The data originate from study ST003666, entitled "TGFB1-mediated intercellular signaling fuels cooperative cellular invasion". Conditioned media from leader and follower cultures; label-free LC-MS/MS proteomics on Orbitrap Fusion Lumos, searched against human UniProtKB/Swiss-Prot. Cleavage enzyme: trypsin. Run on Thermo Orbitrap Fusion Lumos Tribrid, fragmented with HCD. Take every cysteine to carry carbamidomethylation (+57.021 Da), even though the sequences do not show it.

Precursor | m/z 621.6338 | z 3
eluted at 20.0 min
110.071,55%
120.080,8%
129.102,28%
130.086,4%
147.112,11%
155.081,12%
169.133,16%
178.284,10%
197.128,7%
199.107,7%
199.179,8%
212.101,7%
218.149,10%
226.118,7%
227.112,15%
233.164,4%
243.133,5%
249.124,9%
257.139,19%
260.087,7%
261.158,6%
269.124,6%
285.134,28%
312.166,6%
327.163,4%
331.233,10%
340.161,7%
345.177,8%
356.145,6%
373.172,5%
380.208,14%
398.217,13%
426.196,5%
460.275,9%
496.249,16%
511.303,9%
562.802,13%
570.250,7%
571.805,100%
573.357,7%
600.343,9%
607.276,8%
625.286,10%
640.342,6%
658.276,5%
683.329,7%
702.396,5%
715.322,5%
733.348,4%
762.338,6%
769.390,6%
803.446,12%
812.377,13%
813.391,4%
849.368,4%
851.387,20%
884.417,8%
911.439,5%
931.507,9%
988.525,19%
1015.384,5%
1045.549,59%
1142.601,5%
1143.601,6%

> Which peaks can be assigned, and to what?
227.112 y2, 496.249 y5, 625.286 y6, 851.387 y8, 426.196 y8²⁺, 733.348 y13²⁺, 285.134 b2, 398.217 b3, 511.303 b4, 640.342 b5, 769.390 b6, 884.417 b7, 607.276 y6-H2O, 380.208 b3-H2O, 257.139 a2, 356.145 int(PEE), 373.172 int(EDK), 110.071 imm. H, 120.080 imm. F

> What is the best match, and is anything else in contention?
HFLLEEDKPEEPTAHA
Reliability: 99%
Could also be: none in contention

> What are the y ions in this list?
y2, y5, y6, y8 and y13.